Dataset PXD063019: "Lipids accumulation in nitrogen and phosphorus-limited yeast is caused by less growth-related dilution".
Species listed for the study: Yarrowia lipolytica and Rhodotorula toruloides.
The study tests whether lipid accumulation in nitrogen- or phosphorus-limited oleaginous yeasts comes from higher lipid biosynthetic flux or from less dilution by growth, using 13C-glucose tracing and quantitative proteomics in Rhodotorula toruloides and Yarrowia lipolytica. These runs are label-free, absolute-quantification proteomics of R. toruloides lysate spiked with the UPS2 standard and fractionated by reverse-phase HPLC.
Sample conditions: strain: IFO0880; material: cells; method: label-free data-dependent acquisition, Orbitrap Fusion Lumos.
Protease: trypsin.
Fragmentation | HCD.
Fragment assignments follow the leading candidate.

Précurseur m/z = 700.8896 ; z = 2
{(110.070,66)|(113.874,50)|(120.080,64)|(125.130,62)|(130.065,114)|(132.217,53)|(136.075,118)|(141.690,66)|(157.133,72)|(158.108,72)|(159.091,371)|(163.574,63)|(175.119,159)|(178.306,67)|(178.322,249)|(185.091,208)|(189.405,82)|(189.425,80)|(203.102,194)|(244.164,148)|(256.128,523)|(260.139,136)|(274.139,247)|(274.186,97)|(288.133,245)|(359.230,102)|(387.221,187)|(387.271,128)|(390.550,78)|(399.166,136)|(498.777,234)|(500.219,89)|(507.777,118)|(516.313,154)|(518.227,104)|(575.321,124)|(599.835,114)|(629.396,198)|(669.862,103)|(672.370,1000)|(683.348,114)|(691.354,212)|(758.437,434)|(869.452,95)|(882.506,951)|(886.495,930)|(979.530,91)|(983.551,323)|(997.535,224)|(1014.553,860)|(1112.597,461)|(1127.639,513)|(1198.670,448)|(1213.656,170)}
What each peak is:
175.119: y1 +R
274.186: y2 +V
387.271: y3 +L
516.313: y4 +E
629.396: y5 +L
758.437: y6 +E
886.495: y7 +Q
1014.553: y8 +Q
507.777: y8++
1127.639: y9 +L
1198.670: y10 +A
599.835: y10++
203.102: b2 +TT
274.139: b3 +A
387.221: b4 +L
997.535: y8-NH3
498.777: y8-H2O++
185.091: b2-H2O
256.128: b3-H2O
359.230: a4
Assignment: TTALQQELELVR
Estimated confidence: 99%
Alternative assignments: none found
Chemical formula: C60H105N17O21 | Mass error: -1.7 ppm | Explained intensity: 49% | Backbone bonds with an ion: 10 of 11 | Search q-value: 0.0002 | Residues the ladder does not order: none
Probably co-isolated: WTETPLPPFSPK, 2+, precursor 700.37. Ions: y2 244.164, b2 288.133, y6 672.370, y8 882.506, y9 983.551, y10 1112.597